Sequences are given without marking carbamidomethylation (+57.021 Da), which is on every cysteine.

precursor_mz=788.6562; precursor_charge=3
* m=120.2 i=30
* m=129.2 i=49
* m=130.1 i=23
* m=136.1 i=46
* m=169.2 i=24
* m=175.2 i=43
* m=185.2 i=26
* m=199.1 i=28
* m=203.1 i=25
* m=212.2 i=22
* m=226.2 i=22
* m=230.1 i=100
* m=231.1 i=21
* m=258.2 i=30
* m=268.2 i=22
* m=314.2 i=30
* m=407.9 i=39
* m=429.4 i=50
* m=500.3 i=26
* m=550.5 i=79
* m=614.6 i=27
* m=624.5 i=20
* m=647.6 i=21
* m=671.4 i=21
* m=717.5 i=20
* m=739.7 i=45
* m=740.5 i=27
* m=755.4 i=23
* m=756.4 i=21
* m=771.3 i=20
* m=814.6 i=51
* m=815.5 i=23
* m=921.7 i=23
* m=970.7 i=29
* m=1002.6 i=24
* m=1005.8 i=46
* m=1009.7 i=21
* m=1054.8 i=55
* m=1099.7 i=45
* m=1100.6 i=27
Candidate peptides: unidentified
Neutral mass: 2362.947 Da

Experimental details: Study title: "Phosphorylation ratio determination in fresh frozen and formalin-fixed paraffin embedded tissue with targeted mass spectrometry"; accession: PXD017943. The analysed material came from Homo sapiens. Sample conditions: material: fresh frozen brain tissue; clinical group: normal brain. Instrument used: Orbitrap Fusion Lumos. Fragment tolerance: 0.5 m/z.